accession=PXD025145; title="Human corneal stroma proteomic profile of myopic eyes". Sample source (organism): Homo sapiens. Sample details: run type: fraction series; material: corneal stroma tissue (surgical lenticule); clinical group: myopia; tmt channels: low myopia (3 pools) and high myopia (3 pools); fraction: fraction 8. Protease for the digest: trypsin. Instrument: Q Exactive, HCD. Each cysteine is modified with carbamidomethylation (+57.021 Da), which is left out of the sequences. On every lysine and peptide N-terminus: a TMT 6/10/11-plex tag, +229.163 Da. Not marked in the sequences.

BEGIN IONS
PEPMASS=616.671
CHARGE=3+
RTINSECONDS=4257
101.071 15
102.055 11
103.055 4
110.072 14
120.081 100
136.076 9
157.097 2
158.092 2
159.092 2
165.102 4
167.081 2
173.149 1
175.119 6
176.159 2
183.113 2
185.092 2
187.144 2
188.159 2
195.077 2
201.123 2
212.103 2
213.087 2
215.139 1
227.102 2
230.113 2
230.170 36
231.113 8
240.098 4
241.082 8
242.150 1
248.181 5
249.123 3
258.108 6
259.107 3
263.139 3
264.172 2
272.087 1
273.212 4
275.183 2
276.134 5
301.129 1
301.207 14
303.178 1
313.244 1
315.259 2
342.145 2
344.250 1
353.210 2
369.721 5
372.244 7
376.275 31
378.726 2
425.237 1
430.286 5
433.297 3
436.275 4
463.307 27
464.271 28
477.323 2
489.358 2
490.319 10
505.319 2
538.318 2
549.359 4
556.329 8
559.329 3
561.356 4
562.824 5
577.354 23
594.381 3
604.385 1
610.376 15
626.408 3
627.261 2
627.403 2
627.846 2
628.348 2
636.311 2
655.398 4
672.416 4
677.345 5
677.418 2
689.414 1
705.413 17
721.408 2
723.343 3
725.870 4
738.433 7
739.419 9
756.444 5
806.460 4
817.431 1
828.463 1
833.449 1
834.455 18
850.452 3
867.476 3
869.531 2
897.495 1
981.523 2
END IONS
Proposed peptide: AYIQEFQEFSK
Match probability: 99%
Theoretical neutral mass: 1846.9871 Da
Intensity explained: 65%
Source protein: Olfactomedin-like protein 1 (OLFML1, Q6UWY5)
Protein positions: 55-65
Residues whose order the peaks leave open: none
Assignments: {"101.07": "imm(Q)", "102.06": "imm(E)", "120.08": "imm(F)", "136.08": "imm(Y)", "230.11": "internal-QE-CO", "230.17": "tag ion", "240.10": "internal-QE-H2O", "242.15": "internal-IQ", "258.11": "internal-QE", "273.21": "a1", "276.13": "internal-FQ", "301.21": "b1", "376.28": "y1", "425.24": "y5-H2O(2+)", "436.28": "a2", "463.31": "y2", "464.27": "b2", "549.36": "a3", "577.35": "b3", "610.38": "y3", "677.42": "a4", "705.41": "b4", "721.41": "y4-H2O", "739.42": "y4", "806.46": "a5", "817.43": "b5-NH3", "834.46": "b5", "850.45": "y5-NH3", "867.48": "y5", "981.52": "b6"}